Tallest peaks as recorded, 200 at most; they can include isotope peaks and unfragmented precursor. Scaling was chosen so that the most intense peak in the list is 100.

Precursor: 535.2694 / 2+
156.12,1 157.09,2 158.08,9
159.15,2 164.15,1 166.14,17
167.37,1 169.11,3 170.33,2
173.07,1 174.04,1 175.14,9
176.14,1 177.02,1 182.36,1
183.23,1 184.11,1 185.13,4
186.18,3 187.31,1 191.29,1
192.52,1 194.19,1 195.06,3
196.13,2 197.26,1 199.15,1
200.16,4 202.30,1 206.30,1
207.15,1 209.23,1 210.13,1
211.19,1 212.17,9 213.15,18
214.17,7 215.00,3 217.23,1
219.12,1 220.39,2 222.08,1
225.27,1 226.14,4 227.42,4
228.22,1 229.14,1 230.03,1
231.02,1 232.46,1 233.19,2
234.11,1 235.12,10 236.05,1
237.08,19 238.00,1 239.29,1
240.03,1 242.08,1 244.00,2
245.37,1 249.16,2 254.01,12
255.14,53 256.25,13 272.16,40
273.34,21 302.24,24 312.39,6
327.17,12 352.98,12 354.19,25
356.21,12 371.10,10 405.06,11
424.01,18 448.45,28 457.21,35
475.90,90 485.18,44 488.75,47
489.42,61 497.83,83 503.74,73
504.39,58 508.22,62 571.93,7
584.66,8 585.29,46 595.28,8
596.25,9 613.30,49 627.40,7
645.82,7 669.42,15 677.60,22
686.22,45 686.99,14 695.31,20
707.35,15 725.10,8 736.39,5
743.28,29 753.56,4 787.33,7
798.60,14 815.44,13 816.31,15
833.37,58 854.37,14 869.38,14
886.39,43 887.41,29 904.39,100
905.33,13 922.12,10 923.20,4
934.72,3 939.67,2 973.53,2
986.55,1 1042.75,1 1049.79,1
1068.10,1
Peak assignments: 166.14 [y1+] | 237.08 [y2+] | 457.21 [y4+] | 585.29 [y5+] | 686.22 [y6+] | 743.28 [y7+] | 327.17 [b3+] | 485.18 [b5+] | 613.30 [b6+] | 833.37 [b8+] | 904.39 [b9+] | 595.28 [b6-H2O+] | 596.25 [b6-NH3+] | 815.44 [b8-H2O+] | 816.31 [b8-NH3+] | 886.39 [b9-H2O+] | 356.21 [a4+] | 905.33 [b9+ M+1]
Potential peptides: {"VNIGTQGYAF": "near certain"}
Mods: none | Formula: C49H72N12O15 | Calculated monoisotopic mass: 1068.5240 Da | Error: +0.2 ppm | Explained intensity: 34% | Protein: Methyl-accepting chemotaxis protein McpA (mcpA, P39214) | Residues: 195-204 | Organism: Bacillus subtilis | Observed mass: 1068.524 Da

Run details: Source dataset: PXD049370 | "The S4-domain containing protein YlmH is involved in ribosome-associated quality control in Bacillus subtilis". Derived from Bacillus subtilis subsp. subtilis str. 168. FLAG-tagged protein pulled down with anti-FLAG M2 beads from LB-grown cells, SDS-PAGE, in-gel trypsin digestion, C18 cleanup; Easy-nLC 1200, 50 cm C18 column, 60 min gradient, Q Exactive Plus, HCD, label-free. Protease used: trypsin. Measured on Q Exactive Plus. Fragment tolerance: 0.5 m/z.